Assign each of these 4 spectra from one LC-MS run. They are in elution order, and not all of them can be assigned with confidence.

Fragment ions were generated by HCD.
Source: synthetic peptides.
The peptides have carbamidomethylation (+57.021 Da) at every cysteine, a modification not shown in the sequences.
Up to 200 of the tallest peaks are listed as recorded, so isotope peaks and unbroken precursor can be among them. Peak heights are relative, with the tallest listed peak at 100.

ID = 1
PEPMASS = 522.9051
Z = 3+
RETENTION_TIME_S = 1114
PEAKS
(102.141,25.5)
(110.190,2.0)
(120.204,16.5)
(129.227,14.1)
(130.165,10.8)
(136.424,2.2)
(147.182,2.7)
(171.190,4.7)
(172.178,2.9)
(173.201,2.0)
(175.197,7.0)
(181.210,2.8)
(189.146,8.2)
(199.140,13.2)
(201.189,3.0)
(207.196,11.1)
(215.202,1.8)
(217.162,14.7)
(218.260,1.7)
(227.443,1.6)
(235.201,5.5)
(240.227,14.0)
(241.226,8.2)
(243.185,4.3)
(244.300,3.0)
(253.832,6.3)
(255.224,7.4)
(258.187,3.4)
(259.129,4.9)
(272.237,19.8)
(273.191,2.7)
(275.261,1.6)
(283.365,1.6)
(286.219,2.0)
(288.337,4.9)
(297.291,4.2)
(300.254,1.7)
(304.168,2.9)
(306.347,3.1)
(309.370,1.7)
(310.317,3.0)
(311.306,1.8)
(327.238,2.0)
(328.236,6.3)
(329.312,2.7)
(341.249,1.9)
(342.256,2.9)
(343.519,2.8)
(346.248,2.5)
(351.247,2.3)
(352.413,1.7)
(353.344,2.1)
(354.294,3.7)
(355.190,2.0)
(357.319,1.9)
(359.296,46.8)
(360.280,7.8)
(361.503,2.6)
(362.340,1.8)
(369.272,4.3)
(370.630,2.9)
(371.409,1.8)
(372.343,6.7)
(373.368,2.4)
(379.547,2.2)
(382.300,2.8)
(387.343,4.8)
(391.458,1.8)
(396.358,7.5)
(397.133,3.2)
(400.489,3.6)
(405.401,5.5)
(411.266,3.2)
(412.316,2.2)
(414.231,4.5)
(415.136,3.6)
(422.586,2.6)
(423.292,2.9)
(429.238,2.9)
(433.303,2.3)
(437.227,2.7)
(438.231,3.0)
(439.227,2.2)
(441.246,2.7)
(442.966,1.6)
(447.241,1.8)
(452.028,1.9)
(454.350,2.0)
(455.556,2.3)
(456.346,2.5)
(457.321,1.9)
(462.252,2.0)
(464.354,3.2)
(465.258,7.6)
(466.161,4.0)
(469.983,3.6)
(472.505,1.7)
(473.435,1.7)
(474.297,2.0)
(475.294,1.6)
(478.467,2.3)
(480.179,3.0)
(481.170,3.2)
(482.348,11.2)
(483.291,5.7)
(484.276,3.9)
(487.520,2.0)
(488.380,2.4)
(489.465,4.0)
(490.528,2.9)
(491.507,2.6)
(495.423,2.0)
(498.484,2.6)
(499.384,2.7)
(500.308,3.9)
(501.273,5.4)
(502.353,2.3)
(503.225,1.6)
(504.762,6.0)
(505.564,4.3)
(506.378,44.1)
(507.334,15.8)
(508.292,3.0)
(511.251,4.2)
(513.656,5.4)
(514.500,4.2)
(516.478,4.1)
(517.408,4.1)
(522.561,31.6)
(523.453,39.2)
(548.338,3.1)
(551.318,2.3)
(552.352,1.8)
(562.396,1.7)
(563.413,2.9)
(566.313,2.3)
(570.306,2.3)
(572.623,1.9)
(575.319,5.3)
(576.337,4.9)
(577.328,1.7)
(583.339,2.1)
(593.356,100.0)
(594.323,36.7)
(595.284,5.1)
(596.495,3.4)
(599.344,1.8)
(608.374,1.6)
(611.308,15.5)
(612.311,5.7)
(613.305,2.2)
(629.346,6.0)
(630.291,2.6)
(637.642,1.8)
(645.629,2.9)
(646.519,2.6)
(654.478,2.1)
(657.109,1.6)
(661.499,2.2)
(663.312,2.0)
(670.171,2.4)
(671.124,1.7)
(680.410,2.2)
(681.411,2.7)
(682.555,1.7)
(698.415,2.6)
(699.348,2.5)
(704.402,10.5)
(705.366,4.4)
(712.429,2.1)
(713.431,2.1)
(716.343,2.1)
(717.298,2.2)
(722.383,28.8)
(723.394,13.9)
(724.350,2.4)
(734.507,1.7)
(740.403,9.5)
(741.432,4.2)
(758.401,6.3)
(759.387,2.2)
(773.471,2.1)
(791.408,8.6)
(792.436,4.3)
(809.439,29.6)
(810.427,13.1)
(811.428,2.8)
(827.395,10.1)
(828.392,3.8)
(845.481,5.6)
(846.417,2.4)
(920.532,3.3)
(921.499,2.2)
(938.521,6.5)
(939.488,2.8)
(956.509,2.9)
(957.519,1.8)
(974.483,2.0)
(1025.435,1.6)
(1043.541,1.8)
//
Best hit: EKNGAEESESFSPR
Confidence in the match: possible, 60%
Not ruled out: something unlisted - possible, 40%
Labelled peaks: no ion series assigned

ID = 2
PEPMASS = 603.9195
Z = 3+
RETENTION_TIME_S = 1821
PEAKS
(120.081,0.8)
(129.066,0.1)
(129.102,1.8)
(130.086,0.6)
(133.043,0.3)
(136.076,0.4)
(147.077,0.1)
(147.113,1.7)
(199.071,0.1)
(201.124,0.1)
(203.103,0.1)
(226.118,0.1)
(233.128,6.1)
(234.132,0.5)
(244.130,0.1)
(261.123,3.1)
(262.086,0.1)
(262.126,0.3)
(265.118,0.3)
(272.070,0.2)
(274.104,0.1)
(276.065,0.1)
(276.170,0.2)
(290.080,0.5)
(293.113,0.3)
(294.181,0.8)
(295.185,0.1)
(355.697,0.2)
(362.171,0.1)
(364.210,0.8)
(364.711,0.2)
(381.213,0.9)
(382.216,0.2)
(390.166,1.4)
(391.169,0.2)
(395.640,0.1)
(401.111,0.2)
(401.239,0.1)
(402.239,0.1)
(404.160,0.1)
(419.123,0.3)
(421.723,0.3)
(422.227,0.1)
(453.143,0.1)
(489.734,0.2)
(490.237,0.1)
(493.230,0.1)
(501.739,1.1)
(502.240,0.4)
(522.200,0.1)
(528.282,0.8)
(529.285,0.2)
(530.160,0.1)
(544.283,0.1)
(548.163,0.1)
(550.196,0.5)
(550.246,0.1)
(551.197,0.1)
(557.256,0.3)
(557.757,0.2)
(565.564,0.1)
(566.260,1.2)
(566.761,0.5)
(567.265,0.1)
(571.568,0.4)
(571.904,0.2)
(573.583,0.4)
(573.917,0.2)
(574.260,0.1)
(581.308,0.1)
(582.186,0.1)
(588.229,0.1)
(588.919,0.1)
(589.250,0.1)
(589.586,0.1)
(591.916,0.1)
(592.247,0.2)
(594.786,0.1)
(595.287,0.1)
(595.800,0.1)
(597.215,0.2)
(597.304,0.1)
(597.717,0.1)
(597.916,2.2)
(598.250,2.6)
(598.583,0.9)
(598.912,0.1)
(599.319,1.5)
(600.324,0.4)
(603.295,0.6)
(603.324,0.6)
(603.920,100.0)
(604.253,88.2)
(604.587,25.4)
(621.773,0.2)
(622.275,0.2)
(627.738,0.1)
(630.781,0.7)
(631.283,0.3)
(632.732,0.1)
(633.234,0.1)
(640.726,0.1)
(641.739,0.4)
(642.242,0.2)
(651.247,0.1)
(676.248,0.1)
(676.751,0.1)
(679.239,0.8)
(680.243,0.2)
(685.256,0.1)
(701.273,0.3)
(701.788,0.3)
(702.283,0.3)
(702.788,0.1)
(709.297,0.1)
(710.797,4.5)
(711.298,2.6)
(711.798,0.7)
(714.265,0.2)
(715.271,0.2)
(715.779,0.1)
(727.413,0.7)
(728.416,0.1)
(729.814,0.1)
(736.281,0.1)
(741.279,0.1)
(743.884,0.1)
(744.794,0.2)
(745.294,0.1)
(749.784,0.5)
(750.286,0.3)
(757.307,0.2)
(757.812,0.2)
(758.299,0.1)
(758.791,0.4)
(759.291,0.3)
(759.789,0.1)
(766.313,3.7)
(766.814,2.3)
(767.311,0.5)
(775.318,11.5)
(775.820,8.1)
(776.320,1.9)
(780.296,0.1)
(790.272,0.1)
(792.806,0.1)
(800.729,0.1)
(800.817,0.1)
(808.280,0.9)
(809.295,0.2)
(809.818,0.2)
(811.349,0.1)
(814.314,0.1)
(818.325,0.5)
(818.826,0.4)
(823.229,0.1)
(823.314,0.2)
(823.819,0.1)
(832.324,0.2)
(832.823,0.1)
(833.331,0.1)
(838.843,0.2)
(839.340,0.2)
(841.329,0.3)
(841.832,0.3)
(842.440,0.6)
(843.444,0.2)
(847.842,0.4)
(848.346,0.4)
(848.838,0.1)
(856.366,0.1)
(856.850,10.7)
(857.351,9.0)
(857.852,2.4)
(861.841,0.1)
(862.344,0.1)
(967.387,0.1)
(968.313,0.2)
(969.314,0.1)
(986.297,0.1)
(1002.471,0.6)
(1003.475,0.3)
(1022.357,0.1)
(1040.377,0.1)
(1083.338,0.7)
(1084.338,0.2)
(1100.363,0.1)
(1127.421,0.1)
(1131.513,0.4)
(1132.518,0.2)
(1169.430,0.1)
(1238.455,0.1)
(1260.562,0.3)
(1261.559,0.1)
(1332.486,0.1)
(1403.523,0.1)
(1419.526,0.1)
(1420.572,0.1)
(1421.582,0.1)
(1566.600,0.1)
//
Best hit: PYECEECDKAFSFK
Confidence in the match: confident, 99%
Not ruled out: none close
Modified residues: only the fixed ones | Mass error: -1.1 ppm
Labelled peaks: Imm-F = 120.08; y1-H2O = 129.10; y1-NH3 = 130.09; Imm-C(cam) = 133.04; Imm-Y = 136.08; y1 = 147.11; a2 = 233.13; a2 13C = 234.13; internal DK = 244.13; b2 = 261.12; internal EC-CO = 262.09; b2 13C = 262.13; internal YE-CO = 265.12; internal EC-H2O = 272.07; internal CD = 276.07; y2-H2O = 276.17; internal EC = 290.08; internal YE = 293.11; y2 = 294.18; y2 13C = 295.19; y6-NH3^2 = 355.70; a3 = 362.17; y6^2 = 364.21; y6^2 13C = 364.71; y3 = 381.21; y3 13C = 382.22; b3 = 390.17; b3 13C = 391.17; internal ECE-H2O = 401.11; internal CDK = 404.16; internal ECE = 419.12; y7^2 = 421.72; y7^2 13C = 422.23; internal YEC = 453.14; y8-NH3^2 = 493.23; y8^2 = 501.74; y8^2 13C = 502.24; a4 = 522.20; y4 = 528.28; y4 13C = 529.29; internal ECEE = 548.16; b4 = 550.20; b4 13C = 551.20; y9-H2O^2 = 557.26; y9-H2O^2 13C = 557.76; y9^2 = 566.26; y9^2 13C = 566.76; y9^2 13C2 = 567.27; y13^3 = 571.57; y13^3 13C = 571.90; y5-H2O = 581.31; internal YECE = 582.19; b9-H2O^2 = 597.22; b9-H2O^2 13C = 597.72; precursor-H2O^3 = 597.92; precursor-NH3^3 = 598.25; precursor-NH3^3 13C = 598.58; y5 = 599.32; y5 13C = 600.32; precursor^3 = 603.92; precursor^3 13C = 604.25; precursor^3 13C2 = 604.59; y10-H2O^2 = 621.77; y10-H2O^2 13C = 622.28; y10^2 = 630.78; y10^2 13C = 631.28; b10-H2O^2 = 632.73; b10-H2O^2 13C = 633.23; b10^2 = 641.74; b10^2 13C = 642.24; a5 = 651.25; b5 = 679.24; b5 13C = 680.24; y11-H2O^2 = 701.79; y11^2 = 710.80; y11^2 13C = 711.30; y11^2 13C2 = 711.80; b11^2 = 715.27; y6 = 727.41; y6 13C = 728.42; b12-H2O^2 = 749.78; b12-H2O^2 13C = 750.29; b12^2 = 758.79; b12^2 13C = 759.29; b12^2 13C2 = 759.79; y12-H2O^2 = 766.31; y12-H2O^2 13C = 766.81; y12-H2O^2 13C2 = 767.31; y12^2 = 775.32; y12^2 13C = 775.82; y12^2 13C2 = 776.32; b6-H2O = 790.27; b6 = 808.28; b13-H2O^2 = 823.31; b13-H2O^2 13C = 823.82; b13^2 = 832.32; b13^2 13C = 832.82; b13^2 13C2 = 833.33; y7 = 842.44; y7 13C = 843.44; y13-H2O^2 = 847.84; y13-H2O^2 13C = 848.35; y13^2 = 856.85; y13^2 13C = 857.35; y13^2 13C2 = 857.85; b7 = 968.31; b7 13C = 969.31; y8 = 1002.47; y8 13C = 1003.48; b8 = 1083.34; b8 13C = 1084.34; y9 = 1131.51; y9 13C = 1132.52; y10 = 1260.56; y10 13C = 1261.56

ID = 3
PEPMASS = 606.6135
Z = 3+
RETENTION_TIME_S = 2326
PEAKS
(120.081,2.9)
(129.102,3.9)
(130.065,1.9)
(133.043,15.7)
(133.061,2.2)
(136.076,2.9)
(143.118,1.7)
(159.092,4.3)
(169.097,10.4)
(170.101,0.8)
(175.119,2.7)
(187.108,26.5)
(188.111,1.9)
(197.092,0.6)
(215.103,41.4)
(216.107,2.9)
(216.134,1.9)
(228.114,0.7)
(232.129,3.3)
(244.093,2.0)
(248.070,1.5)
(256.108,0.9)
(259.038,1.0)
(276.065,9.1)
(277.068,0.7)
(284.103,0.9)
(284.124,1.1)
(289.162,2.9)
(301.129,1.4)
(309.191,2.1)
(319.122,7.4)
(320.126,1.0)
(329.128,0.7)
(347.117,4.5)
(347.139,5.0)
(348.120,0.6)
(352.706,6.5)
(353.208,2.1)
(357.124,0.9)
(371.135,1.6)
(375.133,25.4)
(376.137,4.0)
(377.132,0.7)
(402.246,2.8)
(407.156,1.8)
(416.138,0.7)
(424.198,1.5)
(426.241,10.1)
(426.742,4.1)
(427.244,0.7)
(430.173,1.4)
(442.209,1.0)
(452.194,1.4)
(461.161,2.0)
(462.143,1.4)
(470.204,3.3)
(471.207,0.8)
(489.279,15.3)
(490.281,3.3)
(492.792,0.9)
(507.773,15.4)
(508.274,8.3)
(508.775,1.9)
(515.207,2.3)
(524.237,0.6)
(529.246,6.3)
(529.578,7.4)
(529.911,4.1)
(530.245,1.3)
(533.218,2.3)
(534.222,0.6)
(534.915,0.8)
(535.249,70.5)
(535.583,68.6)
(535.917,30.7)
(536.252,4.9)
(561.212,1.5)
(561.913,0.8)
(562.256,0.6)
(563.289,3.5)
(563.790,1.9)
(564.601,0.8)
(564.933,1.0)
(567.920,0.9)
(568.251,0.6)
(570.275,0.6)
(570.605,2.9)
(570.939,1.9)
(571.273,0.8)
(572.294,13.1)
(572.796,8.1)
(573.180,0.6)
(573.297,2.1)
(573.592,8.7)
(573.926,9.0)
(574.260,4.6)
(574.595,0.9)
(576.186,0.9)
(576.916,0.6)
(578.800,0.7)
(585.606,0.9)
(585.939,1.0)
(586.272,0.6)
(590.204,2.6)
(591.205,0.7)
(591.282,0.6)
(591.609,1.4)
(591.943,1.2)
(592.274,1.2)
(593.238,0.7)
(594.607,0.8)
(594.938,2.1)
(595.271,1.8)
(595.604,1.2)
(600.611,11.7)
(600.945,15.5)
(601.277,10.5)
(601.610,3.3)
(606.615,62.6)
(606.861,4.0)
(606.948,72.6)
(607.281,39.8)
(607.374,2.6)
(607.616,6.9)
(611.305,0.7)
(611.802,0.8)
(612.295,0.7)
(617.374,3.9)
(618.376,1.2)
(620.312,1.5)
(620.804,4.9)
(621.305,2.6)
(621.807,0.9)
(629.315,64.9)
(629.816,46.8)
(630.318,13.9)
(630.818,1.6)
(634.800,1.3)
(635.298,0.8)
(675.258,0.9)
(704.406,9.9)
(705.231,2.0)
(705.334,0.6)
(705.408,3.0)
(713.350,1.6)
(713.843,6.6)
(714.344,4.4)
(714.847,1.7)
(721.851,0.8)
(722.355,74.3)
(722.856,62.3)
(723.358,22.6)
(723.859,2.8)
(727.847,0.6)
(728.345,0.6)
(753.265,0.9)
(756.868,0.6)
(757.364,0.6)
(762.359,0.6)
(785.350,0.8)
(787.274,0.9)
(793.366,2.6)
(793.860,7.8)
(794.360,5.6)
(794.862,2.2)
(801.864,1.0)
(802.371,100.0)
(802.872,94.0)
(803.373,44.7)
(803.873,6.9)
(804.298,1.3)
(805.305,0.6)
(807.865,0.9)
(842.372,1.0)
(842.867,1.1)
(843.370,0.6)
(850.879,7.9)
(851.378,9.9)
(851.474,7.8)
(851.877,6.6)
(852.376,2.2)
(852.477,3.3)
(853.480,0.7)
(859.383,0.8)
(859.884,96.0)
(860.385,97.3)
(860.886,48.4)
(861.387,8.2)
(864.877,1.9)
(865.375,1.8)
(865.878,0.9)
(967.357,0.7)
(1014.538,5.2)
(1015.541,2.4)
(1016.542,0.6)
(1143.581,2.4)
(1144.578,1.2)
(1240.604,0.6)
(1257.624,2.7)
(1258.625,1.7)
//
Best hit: VDCWNEYFSKSLNR
Confidence in the match: confident, 99%
Not ruled out: none close
Modified residues: only the fixed ones | Mass error: -0.9 ppm
Labelled peaks: Imm-F = 120.08; Imm-C(cam) = 133.04; Imm-Y = 136.08; Imm-W = 159.09; y1 = 175.12; a2 = 187.11; a2 13C = 188.11; b2-H2O = 197.09; b2 = 215.10; b2 13C = 216.11; internal SK = 216.13; internal NE = 244.09; internal DC-CO = 248.07; internal DC = 276.07; internal DC 13C = 277.07; y2 = 289.16; internal WN = 301.13; y5^2 = 309.19; internal CW-CO = 319.12; internal CW-CO 13C = 320.13; internal CW = 347.12; a3 = 347.14; internal CW 13C = 348.12; y6^2 = 352.71; y6^2 13C = 353.21; b3-H2O = 357.12; b3 = 375.13; b3 13C = 376.14; y3 = 402.25; internal NEY = 407.16; y7^2 = 426.24; y7^2 13C = 426.74; y7^2 13C2 = 427.24; internal WNE = 430.17; internal CWN = 461.16; internal DCW = 462.14; y4 = 489.28; y4 13C = 490.28; y8^2 = 507.77; y8^2 13C = 508.27; y8^2 13C2 = 508.78; a4 = 533.22; a4 13C = 534.22; y12^3 = 535.25; y12^3 13C = 535.58; y12^3 13C2 = 535.92; y12^3 13C3 = 536.25; b4 = 561.21; y9-H2O^2 = 563.29; y9-H2O^2 13C = 563.79; y9^2 = 572.29; y9^2 13C = 572.80; y9^2 13C2 = 573.30; y13^3 = 573.59; y13^3 13C = 573.93; y13^3 13C2 = 574.26; y13^3 13C3 = 574.60; internal DCWN = 576.19; internal CWNE = 590.20; internal CWNE 13C = 591.21; internal WNEY = 593.24; precursor-H2O^3 = 600.61; precursor-NH3^3 = 600.95; precursor-NH3^3 13C = 601.28; precursor-NH3^3 13C2 = 601.61; precursor^3 = 606.62; precursor^3 13C = 606.95; precursor^3 13C2 = 607.28; precursor^3 13C3 = 607.62; y5 = 617.37; y5 13C = 618.38; y10-H2O^2 = 620.31; y10-NH3^2 = 620.80; y10-NH3^2 13C = 621.31; y10-NH3^2 13C2 = 621.81; y10^2 = 629.32; y10^2 13C = 629.82; y10^2 13C2 = 630.32; y10^2 13C3 = 630.82; b5 = 675.26; y6 = 704.41; y6 13C = 705.41; y11-H2O^2 = 713.35; y11-NH3^2 = 713.84; y11-NH3^2 13C = 714.34; y11-NH3^2 13C2 = 714.85; y11^2 = 722.36; y11^2 13C = 722.86; y11^2 13C2 = 723.36; y11^2 13C3 = 723.86; b6-NH3 = 787.27; y12-H2O^2 = 793.37; y12-NH3^2 = 793.86; y12-NH3^2 13C = 794.36; y12-NH3^2 13C2 = 794.86; y12^2 = 802.37; y12^2 13C = 802.87; y12^2 13C2 = 803.37; y12^2 13C3 = 803.87; b6 = 804.30; b6 13C = 805.31; y13-H2O^2 = 850.88; y13-NH3^2 = 851.38; y7 = 851.47; y13-NH3^2 13C = 851.88; y13-NH3^2 13C2 = 852.38; y7 13C = 852.48; y7 13C2 = 853.48; y13^2 = 859.88; y13^2 13C = 860.39; y13^2 13C2 = 860.89; y13^2 13C3 = 861.39; b7 = 967.36; y8 = 1014.54; y8 13C = 1015.54; y8 13C2 = 1016.54; y9 = 1143.58; y9 13C = 1144.58; y10-NH3 = 1240.60; y10 = 1257.62; y10 13C = 1258.63

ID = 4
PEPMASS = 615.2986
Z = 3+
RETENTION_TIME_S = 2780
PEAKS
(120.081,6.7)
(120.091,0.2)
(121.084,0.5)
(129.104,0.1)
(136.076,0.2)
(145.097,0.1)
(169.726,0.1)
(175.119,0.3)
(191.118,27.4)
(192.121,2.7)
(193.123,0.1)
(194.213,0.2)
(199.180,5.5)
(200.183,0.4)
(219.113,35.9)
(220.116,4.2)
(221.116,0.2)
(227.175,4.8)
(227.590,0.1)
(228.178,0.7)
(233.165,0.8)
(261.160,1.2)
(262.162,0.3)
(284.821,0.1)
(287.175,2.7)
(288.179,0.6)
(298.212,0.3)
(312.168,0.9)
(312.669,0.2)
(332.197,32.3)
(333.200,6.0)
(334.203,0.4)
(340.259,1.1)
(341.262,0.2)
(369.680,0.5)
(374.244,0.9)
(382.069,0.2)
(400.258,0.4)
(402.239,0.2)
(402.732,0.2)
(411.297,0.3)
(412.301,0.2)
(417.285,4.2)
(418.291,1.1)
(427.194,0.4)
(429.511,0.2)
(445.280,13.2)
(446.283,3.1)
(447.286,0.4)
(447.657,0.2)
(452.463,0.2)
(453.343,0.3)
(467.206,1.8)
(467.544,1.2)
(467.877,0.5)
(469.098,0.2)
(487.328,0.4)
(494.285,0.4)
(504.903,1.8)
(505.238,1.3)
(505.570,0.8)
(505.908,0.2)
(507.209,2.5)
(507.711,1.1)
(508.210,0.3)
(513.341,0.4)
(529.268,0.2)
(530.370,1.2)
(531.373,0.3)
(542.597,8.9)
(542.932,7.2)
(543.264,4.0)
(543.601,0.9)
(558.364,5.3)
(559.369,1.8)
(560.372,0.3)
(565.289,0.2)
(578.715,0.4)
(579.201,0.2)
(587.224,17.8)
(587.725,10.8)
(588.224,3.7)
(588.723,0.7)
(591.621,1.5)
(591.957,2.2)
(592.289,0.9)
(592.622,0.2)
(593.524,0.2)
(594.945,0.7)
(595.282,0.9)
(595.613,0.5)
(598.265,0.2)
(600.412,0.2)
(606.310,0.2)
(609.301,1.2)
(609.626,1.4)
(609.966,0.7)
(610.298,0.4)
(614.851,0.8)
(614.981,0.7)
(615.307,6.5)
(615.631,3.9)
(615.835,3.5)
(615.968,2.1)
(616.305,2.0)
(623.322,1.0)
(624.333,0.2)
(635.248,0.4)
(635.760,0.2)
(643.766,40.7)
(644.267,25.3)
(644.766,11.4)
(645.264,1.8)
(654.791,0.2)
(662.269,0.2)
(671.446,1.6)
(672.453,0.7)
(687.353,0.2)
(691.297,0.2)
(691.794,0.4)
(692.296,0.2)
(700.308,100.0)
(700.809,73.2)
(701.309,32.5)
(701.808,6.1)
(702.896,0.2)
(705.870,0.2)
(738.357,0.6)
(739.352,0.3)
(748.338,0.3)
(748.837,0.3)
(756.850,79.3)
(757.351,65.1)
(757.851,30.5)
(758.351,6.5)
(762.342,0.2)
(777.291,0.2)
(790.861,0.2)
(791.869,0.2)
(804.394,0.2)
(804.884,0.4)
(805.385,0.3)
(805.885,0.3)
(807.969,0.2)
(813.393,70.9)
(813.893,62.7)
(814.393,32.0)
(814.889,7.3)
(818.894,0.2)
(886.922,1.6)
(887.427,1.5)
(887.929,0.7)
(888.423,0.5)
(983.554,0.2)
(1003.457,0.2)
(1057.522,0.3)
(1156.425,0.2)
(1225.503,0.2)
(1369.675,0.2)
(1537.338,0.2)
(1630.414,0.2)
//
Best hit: AFLIILCCDDERYR
Confidence in the match: confident, 99%
Not ruled out: none close
Modified residues: only the fixed ones | Mass error: -0.9 ppm
Labelled peaks: Imm-F = 120.08; Imm-F 13C = 121.08; Imm-Y = 136.08; y1 = 175.12; a2 = 191.12; a2 13C = 192.12; a2 13C2 = 193.12; internal LI-CO = 199.18; internal LI-CO 13C = 200.18; b2 = 219.11; b2 13C = 220.12; internal LI = 227.18; internal LI 13C = 228.18; internal FL-CO = 233.17; internal FL = 261.16; internal FL 13C = 262.16; y4^2 = 312.17; y4^2 13C = 312.67; b3 = 332.20; b3 13C = 333.20; b3 13C2 = 334.20; internal LII = 340.26; internal LII 13C = 341.26; y5^2 = 369.68; internal FLI = 374.24; a4 = 417.29; a4 13C = 418.29; y6^2 = 427.19; b4 = 445.28; b4 13C = 446.28; b4 13C2 = 447.29; internal LIIL = 453.34; internal FLII = 487.33; y3 = 494.29; y11^3 = 504.90; y11^3 13C = 505.24; y11^3 13C2 = 505.57; y11^3 13C3 = 505.91; y7^2 = 507.21; y7^2 13C = 507.71; y7^2 13C2 = 508.21; a5 = 530.37; a5 13C = 531.37; y12^3 = 542.60; y12^3 13C = 542.93; y12^3 13C2 = 543.26; y12^3 13C3 = 543.60; b5 = 558.36; b5 13C = 559.37; b5 13C2 = 560.37; y8-NH3^2 = 578.72; y8^2 = 587.22; y8^2 13C = 587.73; y8^2 13C2 = 588.22; y8^2 13C3 = 588.72; y13^3 = 591.62; y13^3 13C = 591.96; y13^3 13C2 = 592.29; y13^3 13C3 = 592.62; precursor-H2O^3 = 609.30; precursor-NH3^3 = 609.63; precursor-NH3^3 13C = 609.97; precursor-NH3^3 13C2 = 610.30; y4 = 623.32; y9-NH3^2 = 635.25; y9^2 = 643.77; y9^2 13C = 644.27; y9^2 13C2 = 644.77; y9^2 13C3 = 645.26; b6 = 671.45; b6 13C = 672.45; y10-H2O^2 = 691.30; y10-NH3^2 = 691.79; y10-NH3^2 13C = 692.30; y10^2 = 700.31; y10^2 13C = 700.81; y10^2 13C2 = 701.31; y10^2 13C3 = 701.81; y5 = 738.36; y11-NH3^2 = 748.34; y11-NH3^2 13C = 748.84; y11^2 = 756.85; y11^2 13C = 757.35; y11^2 13C2 = 757.85; y11^2 13C3 = 758.35; y12-H2O^2 = 804.39; y12-NH3^2 = 804.88; y12-NH3^2 13C = 805.39; y12-NH3^2 13C2 = 805.89; y12^2 = 813.39; y12^2 13C = 813.89; y12^2 13C2 = 814.39; y12^2 13C3 = 814.89; y13^2 = 886.92; y13^2 13C = 887.43; y13^2 13C2 = 887.93; y13^2 13C3 = 888.42